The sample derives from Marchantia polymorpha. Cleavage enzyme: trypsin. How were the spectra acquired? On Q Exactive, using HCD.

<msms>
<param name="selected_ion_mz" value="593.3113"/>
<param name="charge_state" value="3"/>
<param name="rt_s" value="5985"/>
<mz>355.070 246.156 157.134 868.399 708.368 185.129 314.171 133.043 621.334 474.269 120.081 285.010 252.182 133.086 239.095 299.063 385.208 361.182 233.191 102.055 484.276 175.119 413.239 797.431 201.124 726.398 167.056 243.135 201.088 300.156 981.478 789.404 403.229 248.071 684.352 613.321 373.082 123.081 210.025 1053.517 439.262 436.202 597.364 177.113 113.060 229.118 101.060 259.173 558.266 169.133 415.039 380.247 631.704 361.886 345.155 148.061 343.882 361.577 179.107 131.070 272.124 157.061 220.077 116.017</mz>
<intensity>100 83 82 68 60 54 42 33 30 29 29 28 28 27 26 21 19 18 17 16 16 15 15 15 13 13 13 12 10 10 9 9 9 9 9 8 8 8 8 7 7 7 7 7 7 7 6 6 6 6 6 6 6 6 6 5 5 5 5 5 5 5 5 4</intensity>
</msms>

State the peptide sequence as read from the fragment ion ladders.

Precursor m/z 593.3113, charge 3+, neutral mass 1776.912 Da.

Starting from water plus a proton (19.018), the y series reads from the C-terminus:
y1 175.119: +156.101 = R
y2 246.156: +71.037 = A
y3 361.182: +115.026 = D
y4 474.269: +113.087 = L/I
y5 621.334: +147.065 = F
y6 708.368: +87.034 = S
y7 868.399: +160.031 = C(+57.02)
y8 981.478: +113.079 = L/I
From the last y ion to the intact peptide (MH+): 796.44 = an unassigned stretch

Reading from the N-terminal end, the b series starts at a proton (1.007):
b2 185.129: +184.122 = tentatively A + L/I, order unknown
b3 314.171: +129.042 = E
b4 413.239: +99.068 = V
b5 484.276: +71.037 = A
b6 597.364: +113.088 = L/I
b7 726.398: +129.034 = E
b8 797.431: +71.033 = A

These steps get as far as (184.122 Da)EVALEALC(+57.02)SFLDAR, leaving the gaps open. L stands for leucine or isoleucine, which have the same mass.

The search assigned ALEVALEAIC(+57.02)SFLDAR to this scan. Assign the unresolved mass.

184.122: AL, 184.121 by calculation
Its calculated mass is 1776.908 Da, and the precursor gives 1776.912.

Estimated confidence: very high
Explained peaks: 175.119 y1 | 246.156 y2 | 361.182 y3 | 474.269 y4 | 621.334 y5 | 708.368 y6 | 868.399 y7 | 981.478 y8 | 185.129 b2 | 314.171 b3 | 413.239 b4 | 484.276 b5 | 597.364 b6 | 726.398 b7 | 797.431 b8 | 157.134 a2 | 201.088 int. EA | 201.124 int. EV-CO | 220.077 int. C(+57.02)S-CO | 229.118 int. EV | 243.135 int. LE | 248.071 int. C(+57.02)S | 300.156 int. EVA | 385.208 int. ALEA | 102.055 Imm-E | 120.081 Imm-F | 133.043 Imm-C(cam)